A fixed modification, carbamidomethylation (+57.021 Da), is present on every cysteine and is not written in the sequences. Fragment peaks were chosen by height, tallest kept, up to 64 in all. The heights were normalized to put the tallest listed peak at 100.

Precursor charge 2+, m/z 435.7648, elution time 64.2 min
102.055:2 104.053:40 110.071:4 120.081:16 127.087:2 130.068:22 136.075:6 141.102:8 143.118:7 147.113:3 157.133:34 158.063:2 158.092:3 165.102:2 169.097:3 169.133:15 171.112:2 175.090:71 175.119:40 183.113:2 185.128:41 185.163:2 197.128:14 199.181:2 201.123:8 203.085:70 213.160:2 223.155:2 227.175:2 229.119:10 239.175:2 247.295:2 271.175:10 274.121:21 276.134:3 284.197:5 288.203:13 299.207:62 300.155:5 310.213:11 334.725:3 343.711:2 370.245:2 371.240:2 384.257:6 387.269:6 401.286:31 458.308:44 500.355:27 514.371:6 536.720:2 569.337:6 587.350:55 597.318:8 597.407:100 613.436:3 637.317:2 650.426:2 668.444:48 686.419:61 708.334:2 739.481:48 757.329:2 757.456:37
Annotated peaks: immonium M (104.053); int AP-CO (141.102); y1-NH3 (158.092); int AP (169.097); int PV-CO (169.133); a2 (175.090); y1 (175.119); int VL-CO (185.163); int PV (197.128); int LL-CO (199.181); b2 (203.085); int VL (213.160); int LL (227.175); y2-NH3 (271.175); b3 (274.121); y2 (288.203); y5²⁺ (299.207); int PVL (310.213); y6²⁺ (334.725); y7²⁺ (370.245); y3-NH3 (384.257); y3 (401.286); y4 (500.355); y5 (597.407); y6 (668.444); y7 (739.481)
Call: MAAPVLLR 99%
Mods: none
Theoretical neutral mass: 869.5157 Da
Precursor error: -0.7 ppm
Explained intensity: 61%
Source protein: Vitamin K epoxide reductase complex subunit 1-like protein 1 (VKORC1L1, Q8N0U8)

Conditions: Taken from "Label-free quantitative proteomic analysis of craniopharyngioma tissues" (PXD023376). Sample from Homo sapiens. For digestion, trypsin was used. The peptide ions were fragmented by HCD; the mass spectrometer was Q Exactive Plus.